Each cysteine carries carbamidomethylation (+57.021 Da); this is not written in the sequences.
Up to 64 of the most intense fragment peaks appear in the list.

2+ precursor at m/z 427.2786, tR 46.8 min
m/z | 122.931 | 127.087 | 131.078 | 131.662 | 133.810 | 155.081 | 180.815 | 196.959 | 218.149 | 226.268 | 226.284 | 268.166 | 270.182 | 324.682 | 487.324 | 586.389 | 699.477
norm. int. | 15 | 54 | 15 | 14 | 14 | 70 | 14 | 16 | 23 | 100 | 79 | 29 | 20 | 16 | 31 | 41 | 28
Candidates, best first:
* GPLVVAVAK (99%)
Mods: none | Elemental formula: C40H72N10O10 | Calculated mass: 852.5433 Da | Protein's organism: Chlamydomonas reinhardtii | Neutral mass: 852.543 Da | Residues whose order the peaks leave open: G1-P2, V5-V7, A8-K9
Assigned peaks:
a2: 127.09
b2: 155.08
y2: 218.15
b3: 268.17
internal VVA: 270.18
y5: 487.32
y6: 586.39
y7: 699.48

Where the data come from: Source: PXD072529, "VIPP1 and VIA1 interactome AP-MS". The study's record names Synechocystis sp. PCC 6803 and Chlamydomonas reinhardtii. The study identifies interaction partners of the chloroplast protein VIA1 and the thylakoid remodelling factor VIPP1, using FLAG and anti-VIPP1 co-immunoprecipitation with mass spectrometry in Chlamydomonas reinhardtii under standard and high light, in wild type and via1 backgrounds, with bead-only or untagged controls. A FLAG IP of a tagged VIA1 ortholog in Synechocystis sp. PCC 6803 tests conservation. Sample details: extract: co-immunoprecipitation eluate, in-gel trypsin digest. The peptides result from digestion with trypsin. The experiment used HCD for fragmentation.